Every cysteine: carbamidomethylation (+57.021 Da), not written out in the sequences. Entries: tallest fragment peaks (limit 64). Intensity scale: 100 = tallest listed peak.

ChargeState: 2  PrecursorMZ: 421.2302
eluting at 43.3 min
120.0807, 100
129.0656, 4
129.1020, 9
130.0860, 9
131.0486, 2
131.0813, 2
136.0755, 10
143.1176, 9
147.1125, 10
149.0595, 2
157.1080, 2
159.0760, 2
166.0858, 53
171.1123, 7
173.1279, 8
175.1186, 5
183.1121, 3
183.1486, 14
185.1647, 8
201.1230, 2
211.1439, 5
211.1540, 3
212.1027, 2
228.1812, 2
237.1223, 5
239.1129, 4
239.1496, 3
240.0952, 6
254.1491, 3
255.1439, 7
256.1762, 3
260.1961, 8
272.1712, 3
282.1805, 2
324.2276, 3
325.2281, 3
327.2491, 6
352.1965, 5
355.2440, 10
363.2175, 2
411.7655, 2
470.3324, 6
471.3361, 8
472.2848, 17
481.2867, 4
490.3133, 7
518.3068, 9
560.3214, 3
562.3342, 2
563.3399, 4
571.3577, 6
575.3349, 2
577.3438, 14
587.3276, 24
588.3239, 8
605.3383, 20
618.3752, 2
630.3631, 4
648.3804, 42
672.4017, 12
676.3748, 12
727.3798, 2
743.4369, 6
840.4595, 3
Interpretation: RVVYSAF (good)
Formula: C40H60N10O10 | Error: -4.2 ppm | Bond coverage: 5 of 6 | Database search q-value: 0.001 | Organism: Mus musculus | Measured neutral mass: 840.446 Da | Specificity: one end was not made by the enzyme
Fragment ions: 120.0807 imm(F) | 131.0813 SA-CO internal | 136.0755 imm(Y) | 159.0760 SA internal | 166.0858 y1 | 228.1812 a2 | 237.1223 y2 | 239.1496 b2-NH3 | 256.1762 b2 | 327.2491 a3 | 355.2440 b3 | 490.3133 a4 | 518.3068 b4 | 577.3438 a5 | 587.3276 b5-H2O | 605.3383 b5 | 648.3804 a6 | 676.3748 b6

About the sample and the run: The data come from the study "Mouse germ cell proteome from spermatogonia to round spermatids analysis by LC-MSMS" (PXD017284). This one is from Mus musculus. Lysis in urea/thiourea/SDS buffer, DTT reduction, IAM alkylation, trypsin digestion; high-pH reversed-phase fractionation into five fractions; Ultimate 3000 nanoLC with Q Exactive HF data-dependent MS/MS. The sample: material: male germ cells; fraction: fraction 4. The proteins had been digested by trypsin. Mass spectrometer Q Exactive HF, fragmentation HCD.